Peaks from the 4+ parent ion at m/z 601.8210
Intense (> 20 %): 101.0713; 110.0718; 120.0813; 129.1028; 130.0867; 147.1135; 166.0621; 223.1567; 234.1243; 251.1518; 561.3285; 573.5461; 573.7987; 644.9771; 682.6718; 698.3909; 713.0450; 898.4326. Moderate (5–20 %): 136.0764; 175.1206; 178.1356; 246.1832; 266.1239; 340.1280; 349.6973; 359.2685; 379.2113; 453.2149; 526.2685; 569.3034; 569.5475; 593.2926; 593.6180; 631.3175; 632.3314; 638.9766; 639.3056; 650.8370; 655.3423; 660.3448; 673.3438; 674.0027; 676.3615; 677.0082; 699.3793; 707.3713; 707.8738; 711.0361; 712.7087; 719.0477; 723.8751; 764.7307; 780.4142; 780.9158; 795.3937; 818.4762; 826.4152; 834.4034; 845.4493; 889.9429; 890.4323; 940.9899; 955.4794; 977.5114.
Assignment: LHQEFARPHTTLQFHSDLVK
Confidence in the match: high
Chemical formula: C109H166N32O30
Monoisotopic mass: 2403.2448 Da
Mass error: +4.2 ppm
Intensity explained: 55%
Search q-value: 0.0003
Protein match: Protein ATP11, mitochondrial (ATP11, P32453)
Location: 225-244
Taxon: Saccharomyces cerevisiae
Precursor neutral mass: 2403.255 Da
Stretches of unproven order: L1-H2, E4-Q13, S16-D17
What each peak is: {"101.07": "immonium Q", "110.07": "immonium H", "120.08": "immonium F", "129.10": "y1-H2O", "130.09": "y1-NH3", "147.11": "y1", "223.16": "a2", "246.18": "y2", "251.15": "b2", "266.12": "internal-HQ", "340.13": "internal-HSD", "349.70": "y6^2+", "359.27": "y3", "379.21": "b3", "453.21": "internal-HSDL", "561.33": "y5", "650.84": "b11-H2O^2+", "682.67": "b17^3+", "698.39": "y6", "707.37": "b12-H2O^2+", "707.87": "b12-NH3^2+", "780.41": "b13^2+", "845.45": "y7"}

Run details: The sample material stems from Saccharomyces cerevisiae. The sample: material: mitochondria; genotype: fmp40 deletion; method: Orbitrap Exploris 480, DDA positive mode. Protease: trypsin. Precursor fragmentation: HCD.